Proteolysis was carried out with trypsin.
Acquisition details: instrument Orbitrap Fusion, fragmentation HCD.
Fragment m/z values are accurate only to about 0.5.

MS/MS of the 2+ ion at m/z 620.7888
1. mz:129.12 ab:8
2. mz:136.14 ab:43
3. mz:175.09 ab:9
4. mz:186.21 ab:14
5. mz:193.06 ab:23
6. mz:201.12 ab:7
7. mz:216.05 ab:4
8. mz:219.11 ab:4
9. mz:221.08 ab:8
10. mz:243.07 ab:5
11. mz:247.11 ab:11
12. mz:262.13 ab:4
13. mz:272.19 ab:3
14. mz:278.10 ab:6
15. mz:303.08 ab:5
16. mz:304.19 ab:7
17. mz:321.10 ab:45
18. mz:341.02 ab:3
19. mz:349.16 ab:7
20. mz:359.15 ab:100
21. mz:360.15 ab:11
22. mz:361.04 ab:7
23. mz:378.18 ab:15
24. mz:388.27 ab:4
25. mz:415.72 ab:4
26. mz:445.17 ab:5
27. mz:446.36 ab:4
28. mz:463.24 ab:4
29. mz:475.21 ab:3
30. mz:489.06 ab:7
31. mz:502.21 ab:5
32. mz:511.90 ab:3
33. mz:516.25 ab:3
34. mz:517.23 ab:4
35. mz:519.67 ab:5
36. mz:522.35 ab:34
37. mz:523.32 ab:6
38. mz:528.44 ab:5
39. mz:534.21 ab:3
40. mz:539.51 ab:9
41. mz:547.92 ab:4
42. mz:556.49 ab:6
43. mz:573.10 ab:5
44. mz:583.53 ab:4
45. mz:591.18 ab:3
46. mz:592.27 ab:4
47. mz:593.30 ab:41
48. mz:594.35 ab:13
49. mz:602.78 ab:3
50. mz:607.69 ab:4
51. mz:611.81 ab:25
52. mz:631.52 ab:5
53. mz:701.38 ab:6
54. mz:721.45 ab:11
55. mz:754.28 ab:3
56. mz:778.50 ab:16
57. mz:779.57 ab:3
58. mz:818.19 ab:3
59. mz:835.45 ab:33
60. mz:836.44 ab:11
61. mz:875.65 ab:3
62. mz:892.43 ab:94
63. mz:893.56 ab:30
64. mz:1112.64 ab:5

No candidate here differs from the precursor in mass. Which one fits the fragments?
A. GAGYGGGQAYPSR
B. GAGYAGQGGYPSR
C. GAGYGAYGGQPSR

Pick A, GAGYGGGQAYPSR.

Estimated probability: 0.99
Fragment matches:
129.12: b2
136.14: imm(Y)
175.09: y1
186.21: b3
262.13: y2
349.16: b4
359.15: y3
360.15: y3 isotope
378.18: a5
388.27: b5-18
445.17: b6-18
463.24: b6
502.21: b7-18
522.35: y4
523.32: y4 isotope
528.44: y10^2+
592.27: y12^2+
593.30: y5
594.35: y5 isotope
611.81: p-18^2+
701.38: b9-18
721.45: y6
778.50: y7
779.57: y7 isotope
835.45: y8
836.44: y8 isotope
892.43: y9
893.56: y9 isotope
1112.64: y11